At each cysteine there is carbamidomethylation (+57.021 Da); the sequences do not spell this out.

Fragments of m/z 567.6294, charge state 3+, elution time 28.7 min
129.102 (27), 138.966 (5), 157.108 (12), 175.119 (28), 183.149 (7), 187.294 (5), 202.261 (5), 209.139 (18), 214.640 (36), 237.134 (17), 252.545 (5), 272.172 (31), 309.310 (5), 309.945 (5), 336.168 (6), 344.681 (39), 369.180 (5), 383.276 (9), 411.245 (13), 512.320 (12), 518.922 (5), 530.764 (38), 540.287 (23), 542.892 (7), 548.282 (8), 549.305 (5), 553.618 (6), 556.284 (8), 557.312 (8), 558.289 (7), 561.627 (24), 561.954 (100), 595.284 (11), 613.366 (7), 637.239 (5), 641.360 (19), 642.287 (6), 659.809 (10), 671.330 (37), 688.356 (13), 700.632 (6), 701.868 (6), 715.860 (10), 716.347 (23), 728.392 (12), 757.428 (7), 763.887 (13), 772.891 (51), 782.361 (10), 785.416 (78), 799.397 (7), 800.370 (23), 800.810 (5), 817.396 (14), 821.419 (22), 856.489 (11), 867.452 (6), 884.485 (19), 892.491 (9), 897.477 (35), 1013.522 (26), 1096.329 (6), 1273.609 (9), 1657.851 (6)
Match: RLLEESGVEMERPR
Estimated confidence: 99%
Calculated mass: 1699.8676 Da; Intensity explained: 72%; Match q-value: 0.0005; Neutral mass: 1699.866 Da
Assignments: prec-NH3^3+ at 561.954, b7 at 785.416, y13^2+ at 772.891, y5^2+ at 344.681, y9^2+ at 530.764, y5-NH3 at 671.330, y3^2+ at 214.640, y2 at 272.172, y1 at 175.119, b9 at 1013.522, prec-H2O^3+ at 561.627, y6-NH3 at 800.370, y12^2+ at 716.347, y4-NH3 at 540.287, b5 at 641.360, b8 at 884.485, y6 at 817.396, y5 at 688.356, b13^2+ at 763.887, y3-NH3 at 411.245, b6 at 728.392, y1-H2O at 157.108, b4 at 512.320, a8 at 856.489, y10^2+ at 595.284, y11^2+ at 659.809, b3 at 383.276, b11 at 1273.609, y4 at 557.312, a5 at 613.366, b8-NH3 at 867.452, y5-NH3^2+ at 336.168

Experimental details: Peptides were produced with trypsin as the protease. Spectrometer: Orbitrap Fusion.